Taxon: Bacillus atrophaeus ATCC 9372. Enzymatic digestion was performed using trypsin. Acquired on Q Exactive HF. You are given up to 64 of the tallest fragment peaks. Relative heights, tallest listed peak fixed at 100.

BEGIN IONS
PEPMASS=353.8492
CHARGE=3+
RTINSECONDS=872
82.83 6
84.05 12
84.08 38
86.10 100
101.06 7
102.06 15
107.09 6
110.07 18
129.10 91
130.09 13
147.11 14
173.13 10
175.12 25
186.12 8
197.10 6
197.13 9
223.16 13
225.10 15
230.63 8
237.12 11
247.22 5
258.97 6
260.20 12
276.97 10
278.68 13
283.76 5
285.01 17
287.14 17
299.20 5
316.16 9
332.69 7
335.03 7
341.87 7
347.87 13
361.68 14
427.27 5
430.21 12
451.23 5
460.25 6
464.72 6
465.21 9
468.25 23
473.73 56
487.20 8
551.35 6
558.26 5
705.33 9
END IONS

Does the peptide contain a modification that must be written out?
None.

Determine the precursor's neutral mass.
Taking the proton mass 1.00728 off the m/z and then multiplying by 3 gives 1058.526 Da.

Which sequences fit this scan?
1. ISHFDRER (confidence 99%)

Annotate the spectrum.
imm. L/I = 86.10, y7++ = 473.73, y1+ = 175.12, imm. H = 110.07, y6+++ = 287.14, imm. E = 102.06, y5++ = 361.68, y6++ = 430.21, imm. E-H2O = 84.05, a2+ = 173.13, y7-NH3++ = 465.21, y7+++ = 316.16, y5-NH3+ = 705.33, internal-SHFD = 487.20, y3++ = 230.63, y7-H2O++ = 464.72, y4-NH3+ = 558.26